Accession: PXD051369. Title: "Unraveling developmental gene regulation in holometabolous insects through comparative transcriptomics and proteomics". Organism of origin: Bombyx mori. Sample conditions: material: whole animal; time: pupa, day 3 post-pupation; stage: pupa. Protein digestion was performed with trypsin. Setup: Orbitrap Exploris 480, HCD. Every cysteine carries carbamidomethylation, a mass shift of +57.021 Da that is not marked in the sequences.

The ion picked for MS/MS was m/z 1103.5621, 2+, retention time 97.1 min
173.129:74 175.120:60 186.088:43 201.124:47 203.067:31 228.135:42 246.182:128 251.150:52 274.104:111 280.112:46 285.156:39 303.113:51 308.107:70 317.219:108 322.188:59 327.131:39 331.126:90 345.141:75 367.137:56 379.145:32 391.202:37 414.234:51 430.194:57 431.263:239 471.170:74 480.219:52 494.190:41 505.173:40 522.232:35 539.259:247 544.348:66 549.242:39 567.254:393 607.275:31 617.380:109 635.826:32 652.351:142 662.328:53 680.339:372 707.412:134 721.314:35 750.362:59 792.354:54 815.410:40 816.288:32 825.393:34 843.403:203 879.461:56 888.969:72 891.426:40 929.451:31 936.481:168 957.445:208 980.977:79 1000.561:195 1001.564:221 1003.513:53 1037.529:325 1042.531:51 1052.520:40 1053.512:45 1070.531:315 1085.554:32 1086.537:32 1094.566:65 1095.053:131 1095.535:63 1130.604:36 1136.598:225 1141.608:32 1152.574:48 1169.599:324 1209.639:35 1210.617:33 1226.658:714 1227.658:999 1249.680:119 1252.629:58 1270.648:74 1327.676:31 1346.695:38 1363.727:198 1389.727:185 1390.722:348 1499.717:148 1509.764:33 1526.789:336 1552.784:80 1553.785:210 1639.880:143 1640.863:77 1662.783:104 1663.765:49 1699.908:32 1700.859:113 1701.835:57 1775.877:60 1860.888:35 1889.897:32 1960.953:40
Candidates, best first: {"SINDHLYNLVTGGDYINAVK": "almost certain, 99%"}
Error: +1.4 ppm | Bond coverage: 15 of 19 | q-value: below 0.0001 | Observed mass: 2205.110 Da | Order not fixed by the main ion series: S1-I2, N3-D4, G13-D14, V19-K20
Fragment ions:
mz,ion
173.129,a2
186.088,NA internal
201.124,b2
228.135,IN internal
246.182,y2
251.150,HL internal
285.156,NAV internal
317.219,y3
331.126,TGGD internal
367.137,NDH internal
391.202,LYN internal
414.234,y4-NH3
430.194,b4
431.263,y4
480.219,INDH internal
539.259,a5
544.348,y5
549.242,b5-H2O
567.254,b5
635.826,b11 2+
662.328,b6-H2O
680.339,b6
707.412,y6
750.362,b14 2+
815.410,a7
825.393,b7-H2O
843.403,b7
879.461,y8
888.969,y16 2+
929.451,a8
936.481,y9
957.445,b8
980.977,b18 2+
1003.513,y18 2+
1037.529,y10
1042.531,a9
1052.520,b9-H2O
1053.512,b9-NH3
1070.531,b9
1094.566,precursor-H2O 2+
1095.053,precursor-NH3 2+
1136.598,y11
1141.608,a10
1152.574,b10-NH3
1169.599,b10
1249.680,y12
1252.629,b11-H2O
1270.648,b11
1327.676,b12
1346.695,y13-NH3
1363.727,y13
1499.717,b14
1509.764,y14-NH3
1526.789,y14
1639.880,y15
1662.783,b15
1775.877,b16
1889.897,b17
1960.953,b18
Looks chimeric with: SDAACFYYPEPTGQPVVFR/2 at m/z 1102.51, with y1 175.120, b2 203.067, b3 274.104, y2 322.188, b4 345.141, b5 505.173, y5 617.380, y9 1000.561, y11 1226.658, y12 1389.727, y13 1552.784